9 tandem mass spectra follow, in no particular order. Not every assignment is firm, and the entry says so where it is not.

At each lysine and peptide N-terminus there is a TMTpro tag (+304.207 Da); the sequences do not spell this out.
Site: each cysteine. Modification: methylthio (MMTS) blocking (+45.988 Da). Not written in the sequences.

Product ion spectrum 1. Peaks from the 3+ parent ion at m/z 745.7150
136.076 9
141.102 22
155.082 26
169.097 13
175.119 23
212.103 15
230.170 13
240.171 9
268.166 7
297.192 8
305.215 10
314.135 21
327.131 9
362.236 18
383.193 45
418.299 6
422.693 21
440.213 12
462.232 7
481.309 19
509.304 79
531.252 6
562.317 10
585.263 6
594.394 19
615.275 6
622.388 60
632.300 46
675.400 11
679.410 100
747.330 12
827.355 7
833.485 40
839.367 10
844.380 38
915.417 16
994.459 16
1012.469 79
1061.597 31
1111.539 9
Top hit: GFIGPGVDVPAPDMNTGER at M+2
How sure: 75%
Other possibilities: nothing close
Assigned peaks: b4 = 679.410 | b2 = 509.304 | b3 = 622.388 | int(DVPA) = 383.193 | b6 = 833.485 | int(GP) = 155.082 | y1 = 175.119 | int(PA-CO) = 141.102 | a2 = 481.309 | a3 = 594.394 | b1 = 362.236 | int(GPG) = 212.103 | int(PA) = 169.097 | intact tag = 305.215 | y4 = 462.232 | int(IGP) = 268.166 | y11-NH3++ = 585.263

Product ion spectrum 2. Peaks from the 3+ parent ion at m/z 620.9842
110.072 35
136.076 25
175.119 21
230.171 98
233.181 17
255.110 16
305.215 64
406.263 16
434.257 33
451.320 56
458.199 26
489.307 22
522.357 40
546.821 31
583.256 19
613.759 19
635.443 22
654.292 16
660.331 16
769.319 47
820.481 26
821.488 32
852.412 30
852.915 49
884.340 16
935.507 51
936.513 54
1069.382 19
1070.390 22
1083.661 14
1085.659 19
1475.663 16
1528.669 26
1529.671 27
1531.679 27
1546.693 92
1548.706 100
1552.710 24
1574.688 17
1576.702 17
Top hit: ECADDRADLAK
How sure: 99%
Other possibilities: nothing close
Formula: C64[13C]14H131N17[15N]4O26S2
Calculated monoisotopic mass: 1859.9367 Da
Precursor mass error: -3.2 ppm
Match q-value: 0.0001
Order not shown by the fragments: R6-D8
Assigned peaks: intact tag = 305.215 | y1 = 451.320 | b4 = 769.319 | y2 = 522.357 | b1 = 434.257 | y7++ = 546.821 | int(ADDR) = 458.199 | y3 = 635.443 | y6++ = 489.307 | b2 = 583.256 | b8++ = 613.759 | b3 = 654.292 | b5 = 884.340 | a1 = 406.263

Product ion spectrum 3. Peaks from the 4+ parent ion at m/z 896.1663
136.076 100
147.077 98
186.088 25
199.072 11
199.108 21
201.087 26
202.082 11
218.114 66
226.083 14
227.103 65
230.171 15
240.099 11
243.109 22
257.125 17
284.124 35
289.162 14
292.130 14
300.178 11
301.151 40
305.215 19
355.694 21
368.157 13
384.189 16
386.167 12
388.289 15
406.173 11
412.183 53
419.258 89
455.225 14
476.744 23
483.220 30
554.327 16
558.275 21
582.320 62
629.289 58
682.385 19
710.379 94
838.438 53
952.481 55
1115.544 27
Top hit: NYQQNYQNSESGEKNEGSESAPEGQAQ
How sure: 90%
Other possibilities: nothing close
Formula: C135[13C]14H227N39[15N]4O59
Calculated monoisotopic mass: 3580.6435 Da
Precursor mass error: -2.1 ppm
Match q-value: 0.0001
Order not shown by the fragments: Q7-A21, P22-Q25
Assigned peaks: immonium Y = 136.076 | y1 = 147.077 | b3 = 710.379 | b1 = 419.258 | y2 = 218.114 | int(PE) = 227.103 | b2 = 582.320 | y6 = 629.289 | b5 = 952.481 | int(PEGQ) = 412.183 | b4 = 838.438 | int(PEG) = 284.124 | int(PEGQA) = 483.220 | b6 = 1115.544 | y2-NH3 = 201.087 | int(GQ) = 186.088 | int(QN) = 243.109 | int(PE-CO) = 199.108 | intact tag = 305.215 | a3 = 682.385 | int(QQ) = 257.125 | a2 = 554.327 | int(YQ) = 292.130 | y4-NH3 = 386.167 | int(NS) = 202.082 | int(QNY) = 406.173

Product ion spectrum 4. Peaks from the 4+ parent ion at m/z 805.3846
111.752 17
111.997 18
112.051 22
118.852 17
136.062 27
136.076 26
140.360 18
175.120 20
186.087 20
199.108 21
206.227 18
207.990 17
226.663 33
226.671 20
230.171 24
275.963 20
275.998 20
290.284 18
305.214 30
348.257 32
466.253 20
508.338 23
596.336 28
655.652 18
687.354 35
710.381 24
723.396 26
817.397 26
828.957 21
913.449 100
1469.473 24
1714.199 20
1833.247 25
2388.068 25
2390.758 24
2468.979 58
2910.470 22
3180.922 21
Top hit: YQNSESGEKNEGSESAPEGQAQQR
How sure: 60%
Other possibilities: nothing close
Assigned peaks: y8 = 913.449 | y6 = 687.354 | intact tag = 305.214 | b2 = 596.336 | immonium Y = 136.076 | b3 = 710.381 | y1 = 175.120

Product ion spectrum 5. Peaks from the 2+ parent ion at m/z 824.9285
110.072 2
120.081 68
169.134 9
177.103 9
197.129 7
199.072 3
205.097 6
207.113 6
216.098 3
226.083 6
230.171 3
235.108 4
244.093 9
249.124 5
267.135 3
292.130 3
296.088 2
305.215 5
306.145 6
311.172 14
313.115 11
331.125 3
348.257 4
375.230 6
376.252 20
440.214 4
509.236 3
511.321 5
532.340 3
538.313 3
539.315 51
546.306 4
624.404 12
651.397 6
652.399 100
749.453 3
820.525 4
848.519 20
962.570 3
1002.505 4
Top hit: AYLPVNESFGFT
How sure: 99%
Other possibilities: nothing close
Formula: C72[13C]7H114N14[15N]2O22
Calculated monoisotopic mass: 1647.8469 Da
Precursor mass error: -2.7 ppm
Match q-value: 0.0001
Order not shown by the fragments: E7-G10, F11-T12
Assigned peaks: b3 = 652.399 | immonium F = 120.081 | b2 = 539.315 | b1 = 376.252 | b5 = 848.519 | int(PVN) = 311.172 | a3 = 624.404 | int(NES-H2O) = 313.115 | int(FG-CO) = 177.103 | int(NE) = 244.093 | int(PV-CO) = 169.134 | int(PV) = 197.129 | int(SF-CO) = 207.113 | int(FG) = 205.097 | y3-H2O = 306.145 | int(NE-H2O) = 226.083 | y2-H2O = 249.124 | a2 = 511.321 | intact tag = 305.215 | a5 = 820.525 | int(SF) = 235.108 | a1 = 348.257 | int(PVNE) = 440.214 | int(NE-CO) = 216.098 | b4 = 749.453 | int(SFG) = 292.130 | int(NES) = 331.125 | y2 = 267.135 | b6 = 962.570

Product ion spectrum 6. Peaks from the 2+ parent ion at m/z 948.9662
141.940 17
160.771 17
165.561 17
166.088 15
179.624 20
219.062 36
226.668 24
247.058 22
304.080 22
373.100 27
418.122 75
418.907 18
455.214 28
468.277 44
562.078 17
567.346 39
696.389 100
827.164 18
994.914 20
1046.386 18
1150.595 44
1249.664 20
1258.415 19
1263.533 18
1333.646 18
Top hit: YVEPIEDVPCGNIV
How sure: 80%
Other possibilities: nothing close
Assigned peaks: b3 = 696.389 | int(PCGN) = 418.122 | b7 = 1150.595 | b1 = 468.277 | b2 = 567.346 | int(PIED) = 455.214 | int(PCG) = 304.080 | b8 = 1249.664

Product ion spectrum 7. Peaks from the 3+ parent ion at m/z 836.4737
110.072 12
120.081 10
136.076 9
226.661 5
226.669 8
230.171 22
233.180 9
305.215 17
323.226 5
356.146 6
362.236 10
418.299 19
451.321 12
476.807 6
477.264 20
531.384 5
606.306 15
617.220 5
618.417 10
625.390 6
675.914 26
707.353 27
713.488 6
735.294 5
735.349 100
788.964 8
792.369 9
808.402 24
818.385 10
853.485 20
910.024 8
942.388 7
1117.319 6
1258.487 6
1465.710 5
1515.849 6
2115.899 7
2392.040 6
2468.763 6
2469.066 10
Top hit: QSKPVTTPEEIAQVATIS
How sure: 90%
Other possibilities: nothing close
Formula: C98[13C]14H189N23[15N]4O36
Calculated monoisotopic mass: 2506.4140 Da
Precursor mass error: -5.9 ppm
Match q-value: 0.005
Order not shown by the fragments: Q1-K3, P4-T6, P8-E9, A12-S18
Assigned peaks: b7++ = 675.914 | b10++ = 853.485 | intact tag = 305.215 | b9++ = 788.964 | b11++ = 910.024 | b6++ = 625.390 | b3++ = 476.807

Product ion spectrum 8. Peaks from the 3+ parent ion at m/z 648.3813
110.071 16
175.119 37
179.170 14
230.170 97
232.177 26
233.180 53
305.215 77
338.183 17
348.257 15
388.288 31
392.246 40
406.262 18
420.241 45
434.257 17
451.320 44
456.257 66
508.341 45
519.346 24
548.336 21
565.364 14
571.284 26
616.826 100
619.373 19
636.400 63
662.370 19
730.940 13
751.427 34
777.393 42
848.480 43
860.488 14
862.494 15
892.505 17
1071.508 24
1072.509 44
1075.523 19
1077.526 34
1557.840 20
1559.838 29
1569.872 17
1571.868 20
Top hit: KAEGTPN[Deamidated]QGK
How sure: 99%
Other possibilities: nothing close
Formula: C66[13C]21H146N16[15N]6O26
Calculated monoisotopic mass: 1942.1305 Da
Precursor mass error: -4.3 ppm
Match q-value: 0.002
Order not shown by the fragments: K1-T5
Assigned peaks: intact tag = 305.215 | y3 = 636.400 | y2 = 508.341 | y1 = 451.320 | y5 = 848.480 | y4 = 751.427 | b5++ = 548.336 | y3-NH3 = 619.373

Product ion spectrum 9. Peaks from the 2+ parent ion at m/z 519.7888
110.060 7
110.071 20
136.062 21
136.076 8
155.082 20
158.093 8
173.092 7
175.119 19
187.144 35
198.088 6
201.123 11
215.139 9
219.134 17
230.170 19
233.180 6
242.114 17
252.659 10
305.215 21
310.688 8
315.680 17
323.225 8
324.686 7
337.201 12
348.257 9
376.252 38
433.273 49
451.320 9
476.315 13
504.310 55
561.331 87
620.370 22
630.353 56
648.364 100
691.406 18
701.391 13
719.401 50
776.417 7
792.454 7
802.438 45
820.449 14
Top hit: AGAGSATLS
How sure: 99%
Other possibilities: nothing close
Formula: C37[13C]7H76N10[15N]2O16
Calculated monoisotopic mass: 1037.5678 Da
Precursor mass error: -4.6 ppm
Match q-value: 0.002
Order not shown by the fragments: L8-S9
Assigned peaks: b5 = 648.364 | b4 = 561.331 | b5-H2O = 630.353 | b3 = 504.310 | b6 = 719.401 | b2 = 433.273 | b7-H2O = 802.438 | b1 = 376.252 | int(TL-CO) = 187.144 | a5 = 620.370 | intact tag = 305.215 | int(AT-H2O) = 155.082 | a6 = 691.406 | y2 = 219.134 | b7 = 820.449 | a3 = 476.315 | b6-H2O = 701.391 | y2-H2O = 201.123 | a1 = 348.257 | int(TL) = 215.139 | a7 = 792.454 | int(AT) = 173.092

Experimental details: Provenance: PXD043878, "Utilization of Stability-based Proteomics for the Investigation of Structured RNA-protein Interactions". Taxon: Homo sapiens. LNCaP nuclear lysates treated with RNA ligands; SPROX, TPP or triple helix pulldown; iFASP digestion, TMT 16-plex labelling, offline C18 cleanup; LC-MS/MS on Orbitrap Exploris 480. Enzymatic digestion was performed using trypsin. MS2 spectra: HCD, acquired on Orbitrap Exploris 480.